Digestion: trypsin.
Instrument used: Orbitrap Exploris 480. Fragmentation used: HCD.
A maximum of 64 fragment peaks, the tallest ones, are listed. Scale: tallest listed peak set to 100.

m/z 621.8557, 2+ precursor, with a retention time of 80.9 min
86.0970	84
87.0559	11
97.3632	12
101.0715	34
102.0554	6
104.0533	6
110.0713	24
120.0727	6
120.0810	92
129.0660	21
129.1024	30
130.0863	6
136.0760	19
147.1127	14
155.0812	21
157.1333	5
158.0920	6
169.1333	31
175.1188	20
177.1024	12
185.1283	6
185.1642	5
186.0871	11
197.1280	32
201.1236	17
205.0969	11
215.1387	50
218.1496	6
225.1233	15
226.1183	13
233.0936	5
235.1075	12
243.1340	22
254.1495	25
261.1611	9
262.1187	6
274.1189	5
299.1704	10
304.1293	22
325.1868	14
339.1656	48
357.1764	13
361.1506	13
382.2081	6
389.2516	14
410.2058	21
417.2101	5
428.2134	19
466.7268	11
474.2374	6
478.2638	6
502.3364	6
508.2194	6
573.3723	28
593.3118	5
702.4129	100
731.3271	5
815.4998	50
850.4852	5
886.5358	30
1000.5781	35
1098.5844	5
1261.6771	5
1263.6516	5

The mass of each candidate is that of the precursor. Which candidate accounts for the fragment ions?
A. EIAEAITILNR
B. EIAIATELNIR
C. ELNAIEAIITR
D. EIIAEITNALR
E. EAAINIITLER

(C)

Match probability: 99%
Explained peaks:
702.4129: y6
86.0970: immonium L/I
815.4998: y7
215.1387: a2
339.1656: b3-H2O
1000.5781: y9
886.5358: y8
573.3723: y5
243.1340: b2
410.2058: b4-H2O
175.1188: y1
428.2134: b4
225.1233: b2-H2O
389.2516: y3
357.1764: b3
186.0871: internal NA
87.0559: immonium N
299.1704: internal LNA
502.3364: y4
102.0554: a1
158.0920: y1-NH3
185.1283: internal AI
157.1333: internal AI-CO
Likely co-fragmented peptide: GAPVPGVASGFDLSEDKLTYTFHLRPEAK, 5+, precursor 621.32. Ions: b2 129.0660, y1 147.1127, y2 218.1496, b3 226.1183, b4 325.1868, y7 850.4852, y10 1261.6771